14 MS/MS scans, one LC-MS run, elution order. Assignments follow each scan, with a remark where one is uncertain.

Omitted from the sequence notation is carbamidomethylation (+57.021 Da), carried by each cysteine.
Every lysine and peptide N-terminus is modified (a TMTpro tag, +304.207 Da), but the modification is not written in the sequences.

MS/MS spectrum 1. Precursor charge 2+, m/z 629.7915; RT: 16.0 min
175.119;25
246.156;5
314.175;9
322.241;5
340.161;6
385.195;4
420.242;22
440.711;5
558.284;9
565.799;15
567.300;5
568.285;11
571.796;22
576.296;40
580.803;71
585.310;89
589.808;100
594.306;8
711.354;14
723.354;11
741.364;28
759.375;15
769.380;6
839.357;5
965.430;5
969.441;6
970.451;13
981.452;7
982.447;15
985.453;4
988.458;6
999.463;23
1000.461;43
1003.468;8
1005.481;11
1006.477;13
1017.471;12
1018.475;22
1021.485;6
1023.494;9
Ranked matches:
1. DSS(+79.97)PNQAR: 90%
2. DS(+79.97)SPNQAR: 5%
Formula: C41[13C]7H81N14[15N]2O21P | Error: +0.7 ppm | Bond coverage: 4 of 7 | From protein: Polypyrimidine tract-binding protein 1 (PTBP1, P26599) | Protein positions: 139-146
Marked peaks (top candidate):
y5 585.310
parent-H3PO4²⁺ 580.803
b3-H3PO4 576.296
y7-H3PO4 741.364
y1 175.119
b1 420.242
y5-NH3 568.285
PNQ internal 340.161
y2 246.156

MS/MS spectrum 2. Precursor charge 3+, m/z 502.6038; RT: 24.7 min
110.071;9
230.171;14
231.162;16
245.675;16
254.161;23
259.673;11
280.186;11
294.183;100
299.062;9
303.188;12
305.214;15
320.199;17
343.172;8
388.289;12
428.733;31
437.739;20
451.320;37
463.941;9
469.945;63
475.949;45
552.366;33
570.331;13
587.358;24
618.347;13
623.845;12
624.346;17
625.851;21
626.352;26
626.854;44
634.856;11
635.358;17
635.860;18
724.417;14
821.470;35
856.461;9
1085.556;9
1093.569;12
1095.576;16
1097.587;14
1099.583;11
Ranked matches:
1. RGS(+79.97)PGDTK: 99%
Formula: C48[13C]14H107N14[15N]4O22P | Error: -0.0 ppm | Bond coverage: 6 of 7 | From protein: Microtubule cross-linking factor 1 (MTCL1, Q9Y4B5) | Protein positions: 1539-1546
Marked peaks:
b3-H3PO4²⁺ 294.183
parent-H3PO4³⁺ 469.945
y1 451.320
y5 821.470
y2 552.366
b6-H3PO4²⁺ 428.733
b3-H3PO4 587.358
b1²⁺ 231.162
cleaved tag 305.214
y4 724.417
b2²⁺ 259.673
b6-H3PO4 856.461
b3²⁺ 343.172

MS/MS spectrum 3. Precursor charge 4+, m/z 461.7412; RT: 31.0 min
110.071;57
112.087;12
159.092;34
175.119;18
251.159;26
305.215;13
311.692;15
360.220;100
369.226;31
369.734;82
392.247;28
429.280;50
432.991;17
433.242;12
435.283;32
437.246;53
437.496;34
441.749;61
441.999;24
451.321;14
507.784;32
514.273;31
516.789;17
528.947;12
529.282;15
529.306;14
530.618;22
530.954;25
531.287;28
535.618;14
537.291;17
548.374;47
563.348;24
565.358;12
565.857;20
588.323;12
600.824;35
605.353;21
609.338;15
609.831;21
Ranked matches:
1. SHWSRS(+79.97)PPRPPR: 90%
2. SHWS(+79.97)RSPPRPPR: 5%
Formula: C72[13C]7H124N25[15N]2O22P | Error: +1.6 ppm | Bond coverage: 6 of 11
Marked peaks (top candidate):
y6²⁺ 360.220
imm H 110.071
parent-H3PO4⁴⁺ 437.246
parent-H3PO4⁴⁺+i 437.496
imm W 159.092
b6-H3PO4²⁺ 514.273
y3 369.226
b1 392.247
y5-NH3 605.353
y1 175.119
y10-H3PO4²⁺ 609.338
y5²⁺ 311.692
b2 529.306
cleaved tag 305.215
imm R-NH3 112.087

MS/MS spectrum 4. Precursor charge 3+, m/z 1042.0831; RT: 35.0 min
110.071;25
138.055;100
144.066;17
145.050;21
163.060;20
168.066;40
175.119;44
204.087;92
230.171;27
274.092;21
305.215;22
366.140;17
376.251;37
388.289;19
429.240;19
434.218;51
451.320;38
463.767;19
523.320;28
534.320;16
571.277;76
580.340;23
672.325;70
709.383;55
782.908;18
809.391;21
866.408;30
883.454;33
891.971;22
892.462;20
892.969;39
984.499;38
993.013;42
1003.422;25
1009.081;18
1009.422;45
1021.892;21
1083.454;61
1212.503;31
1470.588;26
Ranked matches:
1. AFGESSTES(+79.97)DEEEEEGCGHTHCVR at M+1: 90%
Formula: C115[13C]7H185N34[15N]2O54PS2 | Bond coverage: 15 of 23 | From protein: E3 ubiquitin-protein ligase PPP1R11 (PPP1R11, O60927) | Protein positions: 69-92
Marked peaks:
y4 571.277
y5 672.325
y9 1083.454
b4 709.383
y3 434.218
y8-NH3 1009.422
y1 175.119
b7 984.499
b1 376.251
b6 883.454
y10 1212.503
y7 866.408
b2 523.320
y12 1470.588
imm H 110.071
b3 580.340
cleaved tag 305.215
y6 809.391
parent-H3PO4³⁺ 1009.081

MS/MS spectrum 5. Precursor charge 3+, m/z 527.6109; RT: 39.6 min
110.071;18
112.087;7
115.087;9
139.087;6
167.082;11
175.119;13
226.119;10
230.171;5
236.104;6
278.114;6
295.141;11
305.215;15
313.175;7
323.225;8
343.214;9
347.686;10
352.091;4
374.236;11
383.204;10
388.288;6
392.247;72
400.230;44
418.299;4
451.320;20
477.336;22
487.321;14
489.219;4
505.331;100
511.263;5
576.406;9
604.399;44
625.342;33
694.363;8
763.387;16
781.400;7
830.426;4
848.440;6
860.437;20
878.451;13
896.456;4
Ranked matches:
1. SIVPSS(+79.97)PQPQR at M+1: 90%
Formula: C59[13C]7H112N17[15N]2O23P | Bond coverage: 6 of 10 | From protein: Stromal interaction molecule 2 (STIM2, Q9P246) | Protein positions: 518-528
Marked peaks:
b2 505.331
b1 392.247
y3 400.230
b3 604.399
y5 625.342
a2 477.336
cleaved tag 305.215
b2-H2O 487.321
y1 175.119
y8-H3PO4 878.451
y3-NH3 383.204
PQ internal 226.119
y6-H3PO4²⁺ 347.686
a3 576.406
y6-H3PO4 694.363
y5²⁺ 313.175
y7-H3PO4 781.400
imm R-NH3 112.087
y4-NH3 511.263
PSS(+79.97) internal 352.091

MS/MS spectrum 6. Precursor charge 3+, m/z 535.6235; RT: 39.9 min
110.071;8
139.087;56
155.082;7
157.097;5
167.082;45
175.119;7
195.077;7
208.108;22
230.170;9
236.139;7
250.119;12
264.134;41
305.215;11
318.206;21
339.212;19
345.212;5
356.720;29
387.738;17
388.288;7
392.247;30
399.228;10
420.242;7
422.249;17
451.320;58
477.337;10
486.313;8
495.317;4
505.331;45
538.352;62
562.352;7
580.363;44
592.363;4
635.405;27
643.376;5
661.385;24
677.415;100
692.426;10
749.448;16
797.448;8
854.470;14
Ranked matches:
1. SLSS(+79.97)PGGPSK: 98%
Formula: C54[13C]14H116N13[15N]4O24P | Error: +1.2 ppm | Bond coverage: 8 of 9 | From protein: Tether containing UBX domain for GLUT4 (ASPSCR1, Q9BZE9) | Protein positions: 272-281
Marked peaks:
y2 538.352
y1 451.320
b2 505.331
b1 392.247
y3 635.405
b4-H3PO4 661.385
y3²⁺ 318.206
y5 749.448
cleaved tag 305.215
y4 692.426
a2 477.337
b3 592.363

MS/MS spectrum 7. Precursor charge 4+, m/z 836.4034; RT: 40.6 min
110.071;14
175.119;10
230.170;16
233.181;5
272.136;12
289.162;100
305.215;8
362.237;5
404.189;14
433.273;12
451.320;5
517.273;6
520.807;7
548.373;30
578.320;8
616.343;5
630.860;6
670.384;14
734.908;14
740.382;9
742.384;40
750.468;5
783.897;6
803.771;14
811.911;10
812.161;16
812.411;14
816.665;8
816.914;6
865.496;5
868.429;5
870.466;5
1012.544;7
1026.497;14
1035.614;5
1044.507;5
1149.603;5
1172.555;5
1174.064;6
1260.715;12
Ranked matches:
1. GMKDDKEEEEDGT(+79.97)GSPQLN(+0.98)NR: 55%
Marked peaks:
y2 289.162
y6 742.384
parent-H3PO4⁴⁺+i 812.161
y10-H3PO4 1026.497
y3 404.189
parent-H3PO4⁴⁺+2i 812.411
y2-NH3 272.136
y1 175.119
parent-H3PO4⁴⁺ 811.911
b11³⁺ 740.382
cleaved tag 305.215
b5²⁺ 578.320
b4²⁺ 520.807
y4 517.273
b1 362.237
y8-H2O 868.429

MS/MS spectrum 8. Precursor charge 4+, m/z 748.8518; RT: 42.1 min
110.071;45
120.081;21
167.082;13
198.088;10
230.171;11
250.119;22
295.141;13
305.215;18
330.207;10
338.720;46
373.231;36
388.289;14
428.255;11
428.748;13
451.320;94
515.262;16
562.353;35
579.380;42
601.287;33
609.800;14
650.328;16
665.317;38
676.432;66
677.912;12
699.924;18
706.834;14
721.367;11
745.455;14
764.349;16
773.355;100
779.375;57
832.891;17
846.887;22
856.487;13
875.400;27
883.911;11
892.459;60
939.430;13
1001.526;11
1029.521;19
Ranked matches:
1. SEEELHGDQTDFGQGSQS(+79.97)PQK: 98%
Formula: C110[13C]14H193N30[15N]4O49P | Error: +1.2 ppm | Bond coverage: 13 of 20 | From protein: Protein phosphatase Slingshot homolog 3 (SSH3, Q8TE77) | Protein positions: 70-90
Marked peaks:
b11²⁺ 773.355
y1 451.320
y3 676.432
b5 892.459
b4 779.375
y3²⁺ 338.720
imm H 110.071
y2 579.380
b9²⁺ 665.317
y4-H3PO4²⁺ 373.231
y2-NH3 562.353
b8²⁺ 601.287
b13²⁺ 875.400
b12²⁺ 846.887
imm F 120.081
b6 1029.521
cleaved tag 305.215
b6²⁺ 515.262
b11-H2O²⁺ 764.349
b3 650.328
y4-H3PO4 745.455
b10-H2O²⁺ 706.834
b14²⁺ 939.430
a6 1001.526
y3-NH3²⁺ 330.207

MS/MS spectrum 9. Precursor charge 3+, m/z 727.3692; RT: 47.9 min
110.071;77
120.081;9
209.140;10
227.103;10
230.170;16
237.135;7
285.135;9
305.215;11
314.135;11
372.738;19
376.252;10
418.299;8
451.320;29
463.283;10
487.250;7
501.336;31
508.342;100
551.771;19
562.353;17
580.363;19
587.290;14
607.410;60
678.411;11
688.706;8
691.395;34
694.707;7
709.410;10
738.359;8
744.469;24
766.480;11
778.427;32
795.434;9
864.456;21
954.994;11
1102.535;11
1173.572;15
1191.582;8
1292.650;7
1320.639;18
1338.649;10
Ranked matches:
1. ASVESSS(+79.97)GEAFHVGK: 50%
2. ASVESS(+79.97)SGEAFHVGK: 45%
From protein: Alpha-2-HS-glycoprotein (AHSG, P12763) | Protein positions: 319-333
Marked peaks (top candidate):
y2 508.342
imm H 110.071
y3 607.410
b4 691.395
b5 778.427
y1 451.320
y4 744.469
y4²⁺ 372.738
b3 562.353
cleaved tag 305.215
b2 463.283
b11-H3PO4 1338.649
HV-CO internal 209.140
b1 376.252
imm F 120.081
FH internal 285.135
b12-H3PO4²⁺ 738.359
b10-H3PO4 1191.582
HV internal 237.135
parent-H3PO4³⁺ 694.707

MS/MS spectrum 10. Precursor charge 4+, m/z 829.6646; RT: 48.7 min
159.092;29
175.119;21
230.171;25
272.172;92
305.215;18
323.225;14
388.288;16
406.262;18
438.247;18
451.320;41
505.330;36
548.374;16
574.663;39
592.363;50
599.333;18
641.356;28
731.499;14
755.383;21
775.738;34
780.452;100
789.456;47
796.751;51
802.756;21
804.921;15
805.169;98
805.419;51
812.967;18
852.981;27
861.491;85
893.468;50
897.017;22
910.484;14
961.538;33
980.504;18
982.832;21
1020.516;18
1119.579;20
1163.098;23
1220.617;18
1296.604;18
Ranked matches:
1. TVSWDSGGSDEAPPKPSRPGYPS(+79.97)PR: 99%
Formula: C130[13C]14H222N35[15N]4O48P | Error: +2.3 ppm | Bond coverage: 9 of 24 | From protein: Focal adhesion kinase 1 (PTK2, Q05397) | Protein positions: 700-724
Marked peaks:
parent-H3PO4⁴⁺ 805.169
y2 272.172
y13-H3PO4²⁺ 861.491
parent-H3PO4⁴⁺+i 805.419
b3 592.363
b5 893.468
b2 505.330
y15-H3PO4²⁺ 961.538
imm W 159.092
y20-H3PO4²⁺ 1163.098
y14-H3PO4²⁺ 897.017
y1 175.119
y7-H3PO4 755.383
y19-H3PO4²⁺ 1119.579
y21-H3PO4²⁺ 1220.617
y12-H3PO4²⁺ 812.967
b1 406.262
b6 980.504
cleaved tag 305.215
y4-H3PO4 438.247
b10 1296.604
y11-NH3²⁺ 804.921
y13²⁺ 910.484

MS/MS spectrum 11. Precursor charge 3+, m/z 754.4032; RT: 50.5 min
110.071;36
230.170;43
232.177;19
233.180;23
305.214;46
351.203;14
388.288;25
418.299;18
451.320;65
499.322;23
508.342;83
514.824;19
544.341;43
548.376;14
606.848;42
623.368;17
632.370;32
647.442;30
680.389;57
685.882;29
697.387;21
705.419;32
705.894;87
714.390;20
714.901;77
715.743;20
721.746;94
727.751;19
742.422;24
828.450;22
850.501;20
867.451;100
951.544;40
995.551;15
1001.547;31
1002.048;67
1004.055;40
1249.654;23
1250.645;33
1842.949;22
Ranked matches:
1. KGSFS(+79.97)DTGLGDGK: 95%
Formula: C77[13C]21H161N18[15N]6O33P | Error: -2.0 ppm | Bond coverage: 7 of 12 | From protein: Thyroid hormone receptor-associated protein 3 (THRAP3, Q9Y2W1) | Protein positions: 375-387
Marked peaks:
parent-H3PO4³⁺ 721.746
y2 508.342
y1 451.320
y4 680.389
cleaved tag 305.214
b6-H3PO4²⁺ 606.848
y7 951.544
b8-H3PO4²⁺ 685.882
b9-H3PO4²⁺ 742.422
b11-H3PO4²⁺ 828.450
y6 850.501
b4²⁺ 514.824
y3 623.368

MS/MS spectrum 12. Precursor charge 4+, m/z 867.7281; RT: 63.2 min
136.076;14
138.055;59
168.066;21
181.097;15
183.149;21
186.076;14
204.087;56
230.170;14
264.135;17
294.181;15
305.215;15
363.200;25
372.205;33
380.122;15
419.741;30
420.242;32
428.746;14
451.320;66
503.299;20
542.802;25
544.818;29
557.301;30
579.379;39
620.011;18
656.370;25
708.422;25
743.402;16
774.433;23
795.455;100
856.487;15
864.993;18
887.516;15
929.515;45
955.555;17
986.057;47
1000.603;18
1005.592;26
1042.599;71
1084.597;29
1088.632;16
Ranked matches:
1. DHVSIVEPKDEILPTT(+79.97)PISEQK: 98%
Formula: C133[13C]21H255N30[15N]6O50P | Error: +1.5 ppm | Bond coverage: 16 of 21 | From protein: Small ribosomal subunit protein uS3 (RPS3, P23396) | Protein positions: 206-227
Marked peaks:
y4 795.455
b13²⁺ 1042.599
y1 451.320
b12²⁺ 986.057
b11²⁺ 929.515
y2 579.379
b4²⁺ 372.205
b1 420.242
b5-H2O²⁺ 419.741
b2 557.301
b7 1084.597
y7-H3PO4²⁺ 544.818
y6 1005.592
b4-H2O²⁺ 363.200
b3 656.370
b7²⁺ 542.802
y3 708.422
EPKD internal 774.433
y6²⁺ 503.299
b10²⁺ 864.993
PKDEIL internal 1000.603
b11³⁺ 620.011
b6 955.555
b4 743.402
y7-H3PO4 1088.632
PKDEI internal 887.516
cleaved tag 305.215
PTT(+79.97) internal 380.122
b5 856.487
b5²⁺ 428.746

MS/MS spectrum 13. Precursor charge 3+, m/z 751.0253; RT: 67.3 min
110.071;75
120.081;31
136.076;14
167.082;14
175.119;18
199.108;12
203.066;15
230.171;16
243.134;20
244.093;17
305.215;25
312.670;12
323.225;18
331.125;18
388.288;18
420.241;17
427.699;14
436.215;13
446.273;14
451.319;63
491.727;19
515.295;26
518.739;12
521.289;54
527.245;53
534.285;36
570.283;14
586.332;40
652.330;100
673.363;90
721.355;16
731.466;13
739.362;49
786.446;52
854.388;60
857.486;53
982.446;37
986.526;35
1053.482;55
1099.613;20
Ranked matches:
1. DTMSDQALEALSAS(+79.97)LGTR at M+1: 95%
Formula: C83[13C]7H154N23[15N]2O37PS | Bond coverage: 9 of 17 | From protein: Calpastatin (CAST, P20810) | Protein positions: 284-301
Marked peaks:
b3 652.330
y7-H3PO4 673.363
b5 854.388
b7 1053.482
b2 521.289
y9-H3PO4 857.486
y8-H3PO4 786.446
b4 739.362
y6-H3PO4 586.332
b6 982.446
y10-H3PO4 986.526
y5-H3PO4 515.295
cleaved tag 305.215
y11-H3PO4 1099.613
LE internal 243.134
SDQ internal 331.125
y1 175.119
b1 420.241
DQ internal 244.093
b4-H2O 721.355
SD internal 203.066
y4 446.273

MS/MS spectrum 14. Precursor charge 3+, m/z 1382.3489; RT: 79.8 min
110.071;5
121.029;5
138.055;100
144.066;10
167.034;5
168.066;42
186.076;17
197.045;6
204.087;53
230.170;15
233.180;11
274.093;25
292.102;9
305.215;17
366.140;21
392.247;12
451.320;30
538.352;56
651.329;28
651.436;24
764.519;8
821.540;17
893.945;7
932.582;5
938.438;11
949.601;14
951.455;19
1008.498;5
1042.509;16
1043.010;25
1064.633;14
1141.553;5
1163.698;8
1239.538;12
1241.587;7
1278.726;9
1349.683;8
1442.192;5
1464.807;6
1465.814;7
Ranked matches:
1. SSGDGTEWDKDDLS(+79.97)PTAEVWDVDQGLISK at M+2: 98%
Formula: C159[13C]21H280N37[15N]6O65P | Bond coverage: 16 of 28 | From protein: Striatin-3 (STRN3, Q13033) | Protein positions: 322-350
Marked peaks:
y2 538.352
y1 451.320
b4 651.329
b14-H3PO4²⁺+i 1043.010
y3 651.436
b12²⁺ 951.455
cleaved tag 305.215
y5 821.540
b14-H3PO4²⁺ 1042.509
y6 949.601
y7 1064.633
b1 392.247
b9 1239.538
b7 938.438
y9 1278.726
y4 764.519
y8 1163.698
b11²⁺ 893.945
y10+i 1465.814
b18-H3PO4²⁺ 1241.587
y10 1464.807
y6-NH3 932.582
b16-H3PO4²⁺ 1141.553

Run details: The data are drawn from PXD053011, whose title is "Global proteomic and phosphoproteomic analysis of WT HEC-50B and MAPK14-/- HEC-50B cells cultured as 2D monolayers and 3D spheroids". Sample source (organism): Homo sapiens. Sample details: strain: HEC-50B; material: cells; time: 12 days culture; extract: phosphopeptides (Fe-NTA enrichment); mixed conditions: wild type and MAPK14 knockout, 2D monolayer and 3D spheroid; fraction: 3. Protease used: trypsin. Instrument: Orbitrap Exploris 480 (fragmentation by HCD).